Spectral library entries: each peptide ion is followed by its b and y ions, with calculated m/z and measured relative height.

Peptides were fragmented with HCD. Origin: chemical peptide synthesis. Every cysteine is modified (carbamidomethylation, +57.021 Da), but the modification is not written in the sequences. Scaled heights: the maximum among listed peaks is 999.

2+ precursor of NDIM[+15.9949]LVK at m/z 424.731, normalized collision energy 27
147.113;899 [y1]
230.077;609 [b2]
246.181;370 [y2]
310.196;80 [y5 2+]
343.161;140 [b3]
359.265;340 [y3]
367.709;20 [y6 2+]
490.197;120 [b4]
506.301;999 [y4]
603.281;60 [b5]
619.385;899 [y5]
734.412;490 [y6]

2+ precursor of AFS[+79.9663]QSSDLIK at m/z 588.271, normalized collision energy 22
147.113;300 [y1]
219.113;519 [b2]
260.197;140 [y2]
373.281;100 [y3]
386.111;140 [b3]
479.218;70 [y8 2+]
488.308;70 [y4]
514.170;40 [b4]
552.752;310 [y9 2+]
575.340;200 [y5]
601.202;30 [b5]
662.372;480 [y6]
790.430;200 [y7]
803.261;40 [b7]
916.345;30 [b8]
957.429;999 [y8]
1029.429;90 [b9]

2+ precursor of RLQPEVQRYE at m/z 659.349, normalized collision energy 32
148.060;60 [y1]
270.192;80 [b2]
311.124;290 [y2]
398.251;440 [b3]
460.727;70 [y7 2+]
467.225;50 [y3]
504.291;999 [b8 2+]
585.823;310 [b9 2+]
624.346;500 [b5]
694.352;300 [y5]
723.415;370 [b6]
851.473;300 [b7]
920.447;609 [y7]
1048.506;220 [y8]
1161.590;260 [y9]

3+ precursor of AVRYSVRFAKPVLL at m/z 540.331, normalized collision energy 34
132.102;130 [y1]
171.113;50 [b2]
245.186;270 [y2]
327.214;30 [b3]
416.743;80 [b7 2+]
441.307;20 [y4]
490.277;40 [b4]
525.796;120 [b9 2+]
577.309;30 [b5]
589.843;999 [b10 2+]
638.370;110 [b11 2+]
646.890;270 [y11 2+]
676.378;30 [b6]
687.904;649 [b12 2+]
744.446;130 [b13 2+]
1050.584;20 [b9]

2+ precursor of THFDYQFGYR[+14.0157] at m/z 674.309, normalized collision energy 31
189.135;90 [y1]
239.114;749 [b2]
386.182;170 [b3]
409.219;50 [y3]
501.209;60 [b4]
556.288;80 [y4]
623.786;260 [y9 2+]
684.346;80 [y5]
792.331;10 [b6]
847.410;250 [y6]
962.437;400 [y7]
1109.505;999 [y8]

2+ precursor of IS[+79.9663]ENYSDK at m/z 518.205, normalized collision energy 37
147.113;430 [y1]
262.140;480 [y2]
281.090;40 [b2]
349.172;999 [y3]
512.235;639 [y4]
626.278;490 [y5]
755.321;150 [y6]
922.319;70 [y7]